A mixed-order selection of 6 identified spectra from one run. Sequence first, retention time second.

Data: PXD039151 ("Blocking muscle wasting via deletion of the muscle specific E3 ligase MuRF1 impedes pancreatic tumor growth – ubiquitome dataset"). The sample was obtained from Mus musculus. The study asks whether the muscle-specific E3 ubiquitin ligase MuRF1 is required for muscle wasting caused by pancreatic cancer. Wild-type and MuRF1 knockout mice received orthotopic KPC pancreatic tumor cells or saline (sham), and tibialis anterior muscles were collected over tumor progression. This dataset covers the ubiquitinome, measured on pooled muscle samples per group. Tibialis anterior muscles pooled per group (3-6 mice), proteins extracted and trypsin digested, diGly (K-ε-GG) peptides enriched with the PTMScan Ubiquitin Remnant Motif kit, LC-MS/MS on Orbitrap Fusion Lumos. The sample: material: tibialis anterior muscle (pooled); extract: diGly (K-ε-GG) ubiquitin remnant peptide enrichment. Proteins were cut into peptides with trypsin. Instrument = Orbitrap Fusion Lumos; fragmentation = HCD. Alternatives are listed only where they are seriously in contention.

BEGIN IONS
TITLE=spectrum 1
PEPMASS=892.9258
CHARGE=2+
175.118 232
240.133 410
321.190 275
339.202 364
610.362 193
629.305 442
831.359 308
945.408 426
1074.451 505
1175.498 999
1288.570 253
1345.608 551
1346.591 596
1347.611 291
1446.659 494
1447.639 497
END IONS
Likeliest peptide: [Gln->pyro-Glu]-QKVTGLTENSDYQYR, probability 99%
Identified fragments: 175.118: y1, 629.305: y4, 831.359: y6, 945.408: y7, 1074.451: y8, 1175.498: y9, 1288.570: y10, 1345.608: y11, 1446.659: y12, 240.133: b2, 339.202: b3, 610.362: b6, 321.190: b3-H2O
Elution time: 43.4 minutes

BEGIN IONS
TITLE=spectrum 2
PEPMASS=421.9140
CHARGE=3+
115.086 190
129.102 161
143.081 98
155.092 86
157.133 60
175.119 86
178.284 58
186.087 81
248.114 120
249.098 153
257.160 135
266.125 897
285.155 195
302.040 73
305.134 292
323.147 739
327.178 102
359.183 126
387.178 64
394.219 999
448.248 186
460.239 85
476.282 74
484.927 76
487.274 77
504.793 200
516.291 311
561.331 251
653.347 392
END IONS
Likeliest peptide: AALLK[GG]HGLGNR, probability 99%
Identified fragments: 175.119: y1, 516.291: y5, 653.347: y6, 327.178: y6++, 448.248: y7++, 504.793: y8++, 561.331: y9++, 143.081: b2, 115.086: a2, 285.155: internal LGN
Elution time: 32.6 minutes

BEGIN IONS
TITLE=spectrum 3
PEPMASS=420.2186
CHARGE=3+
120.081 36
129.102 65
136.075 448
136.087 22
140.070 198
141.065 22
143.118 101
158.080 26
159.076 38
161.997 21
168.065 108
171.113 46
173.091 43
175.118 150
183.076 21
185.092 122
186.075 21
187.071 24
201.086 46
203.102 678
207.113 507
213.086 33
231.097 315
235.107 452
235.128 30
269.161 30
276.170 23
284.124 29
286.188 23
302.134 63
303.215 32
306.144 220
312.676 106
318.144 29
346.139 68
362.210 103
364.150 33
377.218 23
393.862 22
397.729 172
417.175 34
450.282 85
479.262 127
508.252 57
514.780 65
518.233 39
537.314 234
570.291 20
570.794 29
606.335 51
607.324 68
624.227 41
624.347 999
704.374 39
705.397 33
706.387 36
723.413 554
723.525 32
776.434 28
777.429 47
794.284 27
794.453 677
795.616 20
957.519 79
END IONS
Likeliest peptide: TEAYAVSSFKR, probability 99%
Identified fragments: 175.118: y1, 303.215: y2, 450.282: y3, 537.314: y4, 269.161: y4++, 624.347: y5, 312.676: y5++, 723.413: y6, 362.210: y6++, 794.453: y7, 397.729: y7++, 957.519: y8, 479.262: y8++, 514.780: y9++, 231.097: b2, 302.134: b3, 286.188: y2-NH3, 606.335: y5-H2O, 607.324: y5-NH3, 705.397: y6-H2O, 706.387: y6-NH3, 776.434: y7-H2O, 777.429: y7-NH3, 570.291: y10-H2O++, 570.794: y10-NH3++, 213.086: b2-H2O, 284.124: b3-H2O, 203.102: a2, 143.118: internal AV-CO, 171.113: internal AV, 173.091: internal EA-CO, 183.076: internal EA-H2O, 201.086: internal EA, 207.113: internal AY-CO, 235.107: internal AY, 276.170: internal FK, 306.144: internal AYA, 346.139: internal EAY-H2O, 364.150: internal EAY, 120.081: F immonium, 136.075: Y immonium
Elution time: 36.0 minutes

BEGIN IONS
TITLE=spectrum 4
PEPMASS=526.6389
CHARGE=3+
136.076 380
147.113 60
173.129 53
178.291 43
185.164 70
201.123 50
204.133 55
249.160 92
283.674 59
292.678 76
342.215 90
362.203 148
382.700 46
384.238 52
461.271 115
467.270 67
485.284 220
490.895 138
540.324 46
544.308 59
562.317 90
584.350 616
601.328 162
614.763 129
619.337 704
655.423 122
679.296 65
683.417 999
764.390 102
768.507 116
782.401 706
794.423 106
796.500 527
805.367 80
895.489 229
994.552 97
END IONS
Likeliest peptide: RVQTVVLYGTVGTGK, probability 99%
Identified fragments: 147.113: y1, 204.133: y2, 362.203: y4, 461.271: y5, 562.317: y6, 619.337: y7, 782.401: y8, 895.489: y9, 994.552: y10, 384.238: b3, 485.284: b4, 584.350: b5, 292.678: b5++, 683.417: b6, 342.215: b6++, 796.500: b7, 544.308: y6-H2O, 601.328: y7-H2O, 764.390: y8-H2O, 382.700: y8-H2O++, 467.270: b4-H2O, 283.674: b5-H2O++, 655.423: a6, 768.507: a7, 173.129: internal TV-CO, 201.123: internal TV, 136.076: Y immonium
Elution time: 47.5 minutes

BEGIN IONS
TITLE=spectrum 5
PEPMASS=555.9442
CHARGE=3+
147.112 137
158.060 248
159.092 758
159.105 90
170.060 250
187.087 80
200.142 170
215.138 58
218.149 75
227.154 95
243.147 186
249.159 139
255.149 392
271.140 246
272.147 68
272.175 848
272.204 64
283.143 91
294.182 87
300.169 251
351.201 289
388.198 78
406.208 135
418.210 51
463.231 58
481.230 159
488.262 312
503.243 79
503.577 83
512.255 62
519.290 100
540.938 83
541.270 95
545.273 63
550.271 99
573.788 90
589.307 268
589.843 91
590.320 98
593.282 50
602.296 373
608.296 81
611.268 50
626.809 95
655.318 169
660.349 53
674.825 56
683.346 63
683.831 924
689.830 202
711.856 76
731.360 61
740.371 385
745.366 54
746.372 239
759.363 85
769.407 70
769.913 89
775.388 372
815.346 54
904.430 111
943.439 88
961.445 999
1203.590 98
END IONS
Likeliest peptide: WLYK[GG]GEWTHGFK, probability 99%
Identified fragments: 147.112: y1, 294.182: y2, 351.201: y3, 488.262: y4, 589.307: y5, 775.388: y6, 388.198: y6++, 904.430: y7, 961.445: y8, 481.230: y8++, 1203.590: y9, 602.296: y9++, 683.831: y10++, 740.371: y11++, 300.169: b2, 463.231: b3, 943.439: y8-H2O, 674.825: y10-H2O++, 731.360: y11-H2O++, 745.366: b5-NH3, 272.175: a2, 550.271: precursor-NH3+++, 406.208: internal YK[GG], 519.290: internal LYK[GG], 159.092: W immonium
Elution time: 50.7 minutes

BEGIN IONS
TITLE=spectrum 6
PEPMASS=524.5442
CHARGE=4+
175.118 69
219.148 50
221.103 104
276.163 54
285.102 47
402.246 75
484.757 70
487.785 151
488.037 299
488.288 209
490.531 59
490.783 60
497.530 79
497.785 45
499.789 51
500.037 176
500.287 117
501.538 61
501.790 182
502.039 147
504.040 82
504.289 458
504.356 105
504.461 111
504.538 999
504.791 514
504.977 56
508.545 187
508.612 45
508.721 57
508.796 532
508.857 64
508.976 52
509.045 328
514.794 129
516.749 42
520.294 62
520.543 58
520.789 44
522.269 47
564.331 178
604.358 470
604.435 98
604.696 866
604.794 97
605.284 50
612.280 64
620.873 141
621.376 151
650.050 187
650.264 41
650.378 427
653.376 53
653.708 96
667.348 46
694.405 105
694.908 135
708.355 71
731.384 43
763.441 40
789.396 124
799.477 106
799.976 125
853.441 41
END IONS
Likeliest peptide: M[Oxidation]HGRPLFLVLIREDNIR, probability 99%
Identified fragments: 175.118: y1, 402.246: y3, 514.794: y8++, 564.331: y9++, 620.873: y10++, 694.405: y11++, 799.477: y13++, 604.358: y15+++, 650.050: y16+++, 487.785: y16++++, 285.102: b2, 708.355: b6, 484.757: b8++, 221.103: b2-CH4SO, 508.545: precursor-CH4SO++++, 520.294: precursor-NH3++++, 488.037: y16++++ isotope, 488.288: y16++++ 2nd isotope, 520.543: precursor-NH3++++ isotope, 520.789: precursor-NH3++++ 2nd isotope, 604.696: y15+++ isotope, 621.376: y10++ isotope, 694.908: y11++ isotope, 799.976: y13++ isotope
Elution time: 61.6 minutes